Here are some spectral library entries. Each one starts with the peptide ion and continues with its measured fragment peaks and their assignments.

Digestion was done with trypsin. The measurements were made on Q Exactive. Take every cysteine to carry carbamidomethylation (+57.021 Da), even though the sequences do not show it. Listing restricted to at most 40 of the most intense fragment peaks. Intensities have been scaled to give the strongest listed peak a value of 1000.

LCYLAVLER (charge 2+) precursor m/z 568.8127
120.080, 582; 127.087, 428
129.102, 237; 131.119, 1000
136.076, 723 (immonium Y); 157.133, 132
175.119, 669 (y1+); 201.995, 117
203.086, 176; 224.937, 121
274.122, 312 (b2+); 277.155, 122 (internal YL)
291.166, 134; 296.108, 266
348.194, 159 (internal YLA); 390.237, 181
417.253, 148; 443.169, 248
587.351, 855 (y5+); 628.969, 152
700.437, 618 (y6+); 863.497, 818 (y7+)
1058.717, 176; 1096.331, 220
Assignment confidence: secure

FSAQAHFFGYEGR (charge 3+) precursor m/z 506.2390
101.070, 83 (immonium Q); 102.055, 35 (immonium E)
110.072, 205 (immonium H); 120.081, 1000 (immonium F)
129.066, 25; 129.103, 99
131.082, 61 (internal SA-CO); 136.076, 253 (immonium Y)
143.118, 234; 147.113, 73
158.093, 34 (y1-NH3+); 159.076, 52 (internal SA)
162.092, 60; 171.113, 46
175.119, 77 (y1+); 183.077, 25
200.103, 42 (internal AQ); 205.102, 56
207.114, 112 (a2+); 209.104, 50 (internal AH)
231.114, 38; 232.141, 66 (y2+)
234.145, 26; 235.108, 35 (b2+)
257.139, 33; 259.166, 67
276.066, 40; 305.183, 38
423.134, 26; 549.313, 35
581.269, 79 (y5+); 620.350, 63
664.366, 66; 691.392, 70
728.331, 147 (y6+); 840.389, 26
854.454, 38; 875.406, 165 (y7+)
1012.460, 113 (y8+); 1083.490, 35 (y9+)
Assignment confidence: secure

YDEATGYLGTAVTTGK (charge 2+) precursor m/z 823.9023
102.056, 44 (immonium E); 104.054, 36
120.081, 160; 129.103, 134 (y1-H2O+)
136.076, 1000 (immonium Y); 143.118, 62 (internal LG-CO)
147.113, 110 (y1+); 171.113, 36 (internal LG)
173.092, 98 (internal AT); 175.120, 39
201.088, 62 (internal EA); 204.135, 217 (y2+)
207.113, 39; 212.104, 62 (internal ATG-H2O)
217.137, 38; 230.114, 40 (internal ATG)
233.092, 215; 245.077, 159 (internal DE)
249.160, 68 (internal YL-CO); 251.103, 274 (a2+)
277.156, 37 (internal YL); 279.099, 608 (b2+)
305.182, 154 (y3+); 316.114, 147 (internal DEA)
322.140, 45 (internal TGY); 343.198, 53 (internal LGTA)
345.159, 47; 406.231, 358 (y4+)
408.141, 198 (b3+); 442.549, 99
479.181, 36 (b4+); 505.299, 127 (y5+)
619.240, 37 (b6-H2O+); 646.323, 42
734.403, 411 (y8+); 847.486, 132 (y9+)
991.473, 41; 1067.577, 188 (y11+)
1168.624, 44 (y12+); 1239.634, 47
Assignment confidence: secure

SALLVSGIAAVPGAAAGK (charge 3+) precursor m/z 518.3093
103.040, 43; 120.081, 76
129.103, 118 (y1-H2O+); 136.076, 119
143.118, 42; 147.113, 62 (y1+)
149.045, 121; 155.082, 116
159.077, 122 (b2+); 167.056, 248
199.181, 68; 200.103, 45 (internal GAA)
204.135, 103 (y2+); 225.044, 47
226.119, 257 (internal PGA); 239.096, 95
258.145, 80 (y3-NH3+); 261.156, 139
269.161, 103; 272.161, 197 (b3+)
275.173, 136 (y3+); 281.052, 82
297.157, 238 (internal PGAA); 299.063, 877
340.198, 92; 343.209, 47
344.977, 223; 346.208, 78 (y4+)
359.029, 121; 368.193, 151 (internal PGAAA)
385.245, 66 (b4+); 398.203, 51
400.221, 41 (y5-NH3+); 415.038, 106
443.223, 43; 474.269, 166 (y6+)
484.314, 42 (b5+); 511.291, 75
571.323, 1000 (y7+); 628.368, 45 (b7+)
Assignment confidence: secure

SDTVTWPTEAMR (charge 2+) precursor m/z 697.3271
120.081, 80; 136.076, 88
155.118, 47; 157.062, 46
158.093, 46 (y1-NH3+); 173.129, 129 (internal TV-CO)
175.072, 41 (a2+); 175.120, 194 (y1+)
183.114, 41 (internal TV-H2O); 199.072, 37
199.109, 45 (internal PT); 201.124, 133 (internal TV)
203.067, 194 (b2+); 257.197, 79
260.140, 53; 270.123, 38
284.161, 51; 286.103, 404 (b3-H2O+)
304.115, 293 (b3+); 310.140, 48
317.176, 140; 357.182, 53
377.198, 129 (y3+); 385.176, 54 (b4-H2O+)
387.152, 43; 399.188, 99 (internal PTEA)
451.231, 38; 468.212, 39
486.224, 47 (b5-H2O+); 575.261, 42
607.286, 37 (y5+); 687.316, 98 (y6-NH3+)
690.358, 82; 704.341, 1000 (y6+)
877.452, 42; 890.420, 418 (y7+)
991.471, 619 (y8+); 993.465, 45
1078.525, 50; 1090.531, 56 (y9+)
Assignment confidence: secure